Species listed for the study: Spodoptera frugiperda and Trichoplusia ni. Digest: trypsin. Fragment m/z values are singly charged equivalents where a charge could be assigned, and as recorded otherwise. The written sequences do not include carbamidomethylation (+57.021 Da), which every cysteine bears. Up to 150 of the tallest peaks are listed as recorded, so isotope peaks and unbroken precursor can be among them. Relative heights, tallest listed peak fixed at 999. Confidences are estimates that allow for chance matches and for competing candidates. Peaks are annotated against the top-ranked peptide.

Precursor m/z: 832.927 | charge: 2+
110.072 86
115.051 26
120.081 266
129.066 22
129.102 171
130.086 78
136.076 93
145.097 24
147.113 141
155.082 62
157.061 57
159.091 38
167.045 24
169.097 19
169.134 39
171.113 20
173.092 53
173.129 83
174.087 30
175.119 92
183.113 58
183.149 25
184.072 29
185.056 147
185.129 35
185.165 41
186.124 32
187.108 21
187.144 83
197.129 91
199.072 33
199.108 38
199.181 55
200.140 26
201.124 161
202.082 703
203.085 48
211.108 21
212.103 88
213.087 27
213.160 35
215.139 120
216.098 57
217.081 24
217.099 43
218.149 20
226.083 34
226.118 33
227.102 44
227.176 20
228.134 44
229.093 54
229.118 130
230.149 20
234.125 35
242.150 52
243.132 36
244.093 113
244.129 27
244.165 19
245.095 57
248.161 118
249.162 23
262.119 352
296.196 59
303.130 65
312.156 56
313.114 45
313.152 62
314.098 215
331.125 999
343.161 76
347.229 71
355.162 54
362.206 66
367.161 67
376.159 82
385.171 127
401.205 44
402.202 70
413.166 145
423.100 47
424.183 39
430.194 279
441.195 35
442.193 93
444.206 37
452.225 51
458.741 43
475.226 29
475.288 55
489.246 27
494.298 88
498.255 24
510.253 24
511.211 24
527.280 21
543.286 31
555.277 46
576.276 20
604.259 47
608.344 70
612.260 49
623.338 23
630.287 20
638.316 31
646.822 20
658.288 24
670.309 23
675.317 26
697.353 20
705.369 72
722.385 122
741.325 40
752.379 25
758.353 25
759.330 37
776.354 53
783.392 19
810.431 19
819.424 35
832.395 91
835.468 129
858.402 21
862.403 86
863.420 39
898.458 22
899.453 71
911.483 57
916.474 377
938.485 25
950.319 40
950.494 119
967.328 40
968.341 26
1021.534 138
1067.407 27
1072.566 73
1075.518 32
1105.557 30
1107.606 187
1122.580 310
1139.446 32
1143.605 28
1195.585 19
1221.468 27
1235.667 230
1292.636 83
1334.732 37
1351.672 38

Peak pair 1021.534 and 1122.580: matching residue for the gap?
Between the peaks lies a gap of 101.046, matching threonine (T), for which the residue mass is 101.048.

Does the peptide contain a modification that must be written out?
None.

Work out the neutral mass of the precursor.
1663.839 Da. Working: subtract the proton mass 1.00728 from the m/z, then multiply by 2.

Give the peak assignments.
F immonium	120.08
y1-H2O+	129.10
y1-NH3+	130.09
internal TA-CO	145.10
y1+	147.11
internal TA-H2O	155.08
internal TA	173.09
internal VT-CO	173.13
a2+	174.09
internal VT-H2O	183.11
b2-H2O+	184.07
b2-NH3+	185.06
internal VI-CO	185.17
internal IT-CO	187.14
internal IT-H2O	197.13
internal IN-CO	200.14
internal VT	201.12
b2+	202.08
b2+ isotope	203.09
internal EV-H2O	211.11
internal VI	213.16
internal IT	215.14
internal NE-CO	216.10
internal NE-H2O	226.08
internal IN	228.13
internal NN	229.09
internal EV	229.12
y2-H2O+	230.15
internal NF-CO	234.13
internal NE	244.09
y2+	248.16
y2+ isotope	249.16
internal NF	262.12
a3+	303.13
b3-H2O+	313.11
b3-NH3+	314.10
b3+	331.13
internal NEV	343.16
y3+	347.23
internal NNF	376.16
internal ITAD	401.21
a4+	402.20
b4-NH3+	413.17
b4+	430.19
internal INNF	489.25
y4+	494.30
y5+	608.34
b7-H2O+	697.35
y6+	722.39
y7+	835.47
y8+	950.49
y9+	1021.53
y10-NH3+	1105.56
y10+	1122.58
y11+	1235.67
y12+	1334.73

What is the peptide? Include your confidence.
SNEVITADINNFVTK - firm

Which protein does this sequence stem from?
IkappaB kinase (LOC118267623, A0A9R0D2B0, Spodoptera frugiperda), residues 562 to 576 (shared; other genes: 1).

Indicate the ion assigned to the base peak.
That peak, m/z 331.125, is b3+: the first 3 residues (SNE), charge 1+.

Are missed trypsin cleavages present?
There are none.